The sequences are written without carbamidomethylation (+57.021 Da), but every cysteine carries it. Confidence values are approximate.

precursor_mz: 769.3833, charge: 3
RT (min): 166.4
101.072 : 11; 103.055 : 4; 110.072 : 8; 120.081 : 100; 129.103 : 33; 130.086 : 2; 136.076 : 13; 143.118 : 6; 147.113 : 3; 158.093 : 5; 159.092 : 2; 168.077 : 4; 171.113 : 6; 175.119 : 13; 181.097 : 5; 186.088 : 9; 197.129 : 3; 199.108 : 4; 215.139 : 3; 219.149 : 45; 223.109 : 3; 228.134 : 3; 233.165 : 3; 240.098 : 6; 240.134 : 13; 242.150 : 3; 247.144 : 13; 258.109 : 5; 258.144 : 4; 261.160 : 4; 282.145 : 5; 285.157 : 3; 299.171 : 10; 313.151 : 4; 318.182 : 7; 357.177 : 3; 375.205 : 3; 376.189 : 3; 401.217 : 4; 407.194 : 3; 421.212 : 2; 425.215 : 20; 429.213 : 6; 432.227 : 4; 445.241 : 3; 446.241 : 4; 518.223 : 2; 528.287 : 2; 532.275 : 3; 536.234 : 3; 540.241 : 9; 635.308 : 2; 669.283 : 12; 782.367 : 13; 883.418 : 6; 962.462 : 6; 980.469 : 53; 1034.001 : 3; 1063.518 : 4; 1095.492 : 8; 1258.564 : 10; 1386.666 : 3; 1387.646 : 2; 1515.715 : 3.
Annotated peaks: 101.072 (immonium Q) | 120.081 (immonium F) | 136.076 (immonium Y) | 143.118 (internal GI-CO) | 158.093 (y1-NH3) | 171.113 (internal GI) | 175.119 (y1) | 181.097 (internal PT-H2O) | 186.088 (internal QG) | 197.129 (internal TI-H2O) | 199.108 (internal PT) | 215.139 (internal TI) | 219.149 (a2) | 228.134 (internal VQ) | 233.165 (internal IF-CO) | 240.134 (internal EK-H2O) | 247.144 (b2) | 258.144 (internal EK) | 261.160 (internal IF) | 285.157 (internal VQG) | 299.171 (internal QGI) | 318.182 (internal GIF) | 375.205 (b3) | 376.189 (internal FVE) | 407.194 (internal KYD) | 425.215 (y3) | 432.227 (b4) | 446.241 (internal QGIF) | 528.287 (b5-NH3) | 536.234 (internal EKYD) | 540.241 (y4) | 669.283 (y5) | 782.367 (y6) | 883.418 (y7) | 962.462 (y8-H2O) | 980.469 (y8) | 1095.492 (y9) | 1258.564 (y10) | 1386.666 (y11) | 1515.715 (y12)
Hits: {"FVQGIFVEKYDPTIEDSYR": 0.99}
Modified residues: none | Error: +0.6 ppm | Matched intensity: 79% | Cleavages seen: 14 of 18 | Observed mass: 2305.128 Da | Order not fixed by the main ion series: F1-V2, I5-V7, S17-Y18

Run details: Sample from Homo sapiens. Sample conditions: material: peripheral blood mononuclear cells; treatment: inflammatory stimulation; extract: cytoplasmic protein fraction; method: Q Exactive, shotgun LC-MS/MS. Dissociation method: HCD.